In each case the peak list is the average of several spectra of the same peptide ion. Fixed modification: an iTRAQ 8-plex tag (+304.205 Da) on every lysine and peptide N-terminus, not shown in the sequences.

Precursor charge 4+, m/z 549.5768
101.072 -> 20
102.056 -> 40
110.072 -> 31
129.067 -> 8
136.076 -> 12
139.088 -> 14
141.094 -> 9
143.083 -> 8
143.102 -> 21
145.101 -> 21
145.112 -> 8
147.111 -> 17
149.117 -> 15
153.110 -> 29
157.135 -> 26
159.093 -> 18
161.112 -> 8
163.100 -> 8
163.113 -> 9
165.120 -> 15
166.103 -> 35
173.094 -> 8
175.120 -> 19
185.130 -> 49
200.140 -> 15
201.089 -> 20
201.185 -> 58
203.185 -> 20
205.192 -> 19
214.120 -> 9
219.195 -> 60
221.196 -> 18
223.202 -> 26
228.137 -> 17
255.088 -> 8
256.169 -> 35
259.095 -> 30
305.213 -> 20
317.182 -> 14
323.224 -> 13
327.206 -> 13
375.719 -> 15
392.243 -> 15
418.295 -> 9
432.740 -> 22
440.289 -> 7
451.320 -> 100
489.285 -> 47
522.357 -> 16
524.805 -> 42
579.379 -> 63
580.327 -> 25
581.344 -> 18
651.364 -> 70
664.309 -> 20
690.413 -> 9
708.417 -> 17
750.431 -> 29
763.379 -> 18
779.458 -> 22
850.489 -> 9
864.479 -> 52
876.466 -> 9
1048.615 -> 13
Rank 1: SSTAVNLALALAAEGAK (almost certain)
Modified residues: only the fixed ones | Bonds covered: 11 of 16 | Source protein: Iron-sulfur cluster carrier protein (mrp, P0AF08) | Protein positions: 122-138 | Stretches of unproven order: S2-T3, L7-L11
Assignments:
451.320 y1
651.364 b4
579.379 y3
864.479 b6
102.056 imm(E)
256.169 internal ALA
750.431 b5
580.327 b3
779.458 y5
305.213 whole tag
708.417 y4
522.357 y2
392.243 b1
327.206 internal VNL
690.413 y4-H2O
850.489 y6

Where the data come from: The sample originates from Escherichia coli. These are HCD spectra.